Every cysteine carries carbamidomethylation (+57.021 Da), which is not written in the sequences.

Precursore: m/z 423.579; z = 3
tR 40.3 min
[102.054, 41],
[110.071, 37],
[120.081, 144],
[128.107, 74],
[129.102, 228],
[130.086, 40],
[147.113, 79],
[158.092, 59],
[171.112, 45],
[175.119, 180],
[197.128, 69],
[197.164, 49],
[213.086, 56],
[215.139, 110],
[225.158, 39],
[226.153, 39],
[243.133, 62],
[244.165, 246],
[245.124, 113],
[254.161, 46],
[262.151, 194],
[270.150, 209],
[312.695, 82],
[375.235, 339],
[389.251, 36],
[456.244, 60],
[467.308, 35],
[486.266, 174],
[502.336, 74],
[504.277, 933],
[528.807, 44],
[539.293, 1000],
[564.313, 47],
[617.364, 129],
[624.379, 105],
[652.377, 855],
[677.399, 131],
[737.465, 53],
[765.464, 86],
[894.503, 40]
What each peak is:
175.119  y1
262.151  y2
375.235  y3
504.277  y4
617.364  y5
254.161  b2
539.293  b5
270.150  b5²⁺
652.377  b6
765.464  b7
894.503  b8
158.092  y1-NH3
245.124  y2-NH3
486.266  y4-H2O
624.379  a6
737.465  a7
171.112  int(LG)
215.139  int(IE-CO)
243.133  int(IE)
102.054  E immonium
Suggested sequence: PRLGDLIEISR, probability 0.90
Modifications: none | Elemental formula: C55H97N17O17 | Calculated monoisotopic mass: 1267.7248 Da | Intensity explained: 75% | Bonds covered: 7 of 10 | Precursor neutral mass: 1267.715 Da | Residues the ladder does not order: P1-R2, L3-D5

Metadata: Conditions of this sample: run type: standard. Acquired with HCD fragmentation. The peptides are synthetic standards.